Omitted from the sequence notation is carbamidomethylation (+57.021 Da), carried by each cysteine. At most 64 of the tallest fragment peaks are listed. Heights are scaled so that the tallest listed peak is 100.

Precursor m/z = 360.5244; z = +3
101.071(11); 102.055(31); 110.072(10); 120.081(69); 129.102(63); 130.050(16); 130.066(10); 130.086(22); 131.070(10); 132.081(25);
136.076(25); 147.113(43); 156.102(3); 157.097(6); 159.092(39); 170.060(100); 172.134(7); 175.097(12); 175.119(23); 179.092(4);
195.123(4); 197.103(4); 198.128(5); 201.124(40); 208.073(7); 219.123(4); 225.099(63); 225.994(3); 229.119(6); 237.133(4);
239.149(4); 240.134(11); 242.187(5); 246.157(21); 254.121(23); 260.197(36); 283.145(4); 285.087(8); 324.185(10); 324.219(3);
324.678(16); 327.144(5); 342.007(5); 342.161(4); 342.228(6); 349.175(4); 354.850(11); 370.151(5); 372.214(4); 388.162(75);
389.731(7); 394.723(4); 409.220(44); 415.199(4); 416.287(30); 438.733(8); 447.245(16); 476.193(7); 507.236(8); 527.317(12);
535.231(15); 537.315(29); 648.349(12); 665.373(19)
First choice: WDIQKYAR
Probability: 0.99
Modifications: none; Molecular formula: C50H74N14O13; Precursor error: -4.3 ppm; Order taken from the database: none
Fragment annotation:
175.119 y1
246.157 y2
409.220 y3
537.315 y4
665.373 y5
389.731 y6²⁺
447.245 y7²⁺
415.199 b3
648.349 y5-NH3
324.678 y5-NH3²⁺
438.733 y7-NH3²⁺
354.850 prec-NH3³⁺
101.071 Q immonium
136.076 Y immonium
159.092 W immonium

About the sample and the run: Sampled organism(s): Homo sapiens. The sample: method: Q Exactive, LC-MS/MS. The enzyme used for digestion was trypsin. Fragment ions were generated by HCD.